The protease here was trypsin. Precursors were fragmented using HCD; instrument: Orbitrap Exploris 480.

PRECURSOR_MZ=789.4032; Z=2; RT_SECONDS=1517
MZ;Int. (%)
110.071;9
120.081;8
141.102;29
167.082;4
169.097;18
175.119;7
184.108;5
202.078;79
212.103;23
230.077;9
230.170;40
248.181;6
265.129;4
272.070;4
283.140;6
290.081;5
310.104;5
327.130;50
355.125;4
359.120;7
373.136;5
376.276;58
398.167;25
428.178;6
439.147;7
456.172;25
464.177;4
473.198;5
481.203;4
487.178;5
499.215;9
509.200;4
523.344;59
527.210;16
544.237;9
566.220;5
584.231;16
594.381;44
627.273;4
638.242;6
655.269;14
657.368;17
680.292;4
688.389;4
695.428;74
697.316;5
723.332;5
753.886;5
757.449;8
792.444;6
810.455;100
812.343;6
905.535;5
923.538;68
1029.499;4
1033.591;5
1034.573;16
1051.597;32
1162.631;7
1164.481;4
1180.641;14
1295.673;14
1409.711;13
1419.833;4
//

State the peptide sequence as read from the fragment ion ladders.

The 2+ precursor ion, m/z 789.4032, has neutral mass 1576.792 Da.

Start at 19.018 (water plus a proton) and follow the y series from the C-terminus:
y1 376.276: +357.258 = K(+229.16)
y2 523.344: +147.068 = F
y3 594.381: +71.037 = A
y4 695.428: +101.047 = T
y5 810.455: +115.027 = D
y6 923.538: +113.083 = L/I
y7 1051.597: +128.059 = Q
y8 1180.641: +129.044 = E
y9 1295.673: +115.032 = D
y10 1409.711: +114.038 = N
Last y ion to whole peptide (MH+): 168.09 = a gap that fits A + P (order open)

b series, reading in from the N-terminus, initial value a proton (1.007):
b2 169.097: +168.090 = a gap that fits A + P (order open)
b3 283.140: +114.043 = N
b4 398.167: +115.027 = D
b5 527.210: +129.043 = E
b6 655.269: +128.059 = Q

What the steps support is [168.090]NDEQLDTAFK(tmt); they leave the rest open. L = Leu or Ile.

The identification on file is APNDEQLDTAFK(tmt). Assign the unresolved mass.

168.090: AP, 168.090 by calculation
Peptide mass: 1576.794 Da (calculated).

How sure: 99%
Fragment annotation: 376.28 y1; 523.34 y2; 594.38 y3; 695.43 y4; 810.46 y5; 923.54 y6; 1051.60 y7; 1180.64 y8; 1295.67 y9; 1409.71 y10; 753.89 y11²⁺; 169.10 b2; 283.14 b3; 398.17 b4; 527.21 b5; 655.27 b6; 792.44 y5-H2O; 905.54 y6-H2O; 1033.59 y7-H2O; 1034.57 y7-NH3; 1162.63 y8-H2O; 265.13 b3-H2O; 509.20 b5-H2O; 638.24 b6-NH3; 141.10 a2; 499.22 a5; 627.27 a6; 184.11 int. PN-CO; 212.10 int. PN; 230.08 int. ND; 327.13 int. PND; 355.13 int. DEQ-H2O; 359.12 int. NDE; 373.14 int. DEQ; 456.17 int. PNDE; 487.18 int. NDEQ; 584.23 int. PNDEQ; 697.32 int. PNDEQL; 120.08 immonium F; 230.17 intact tag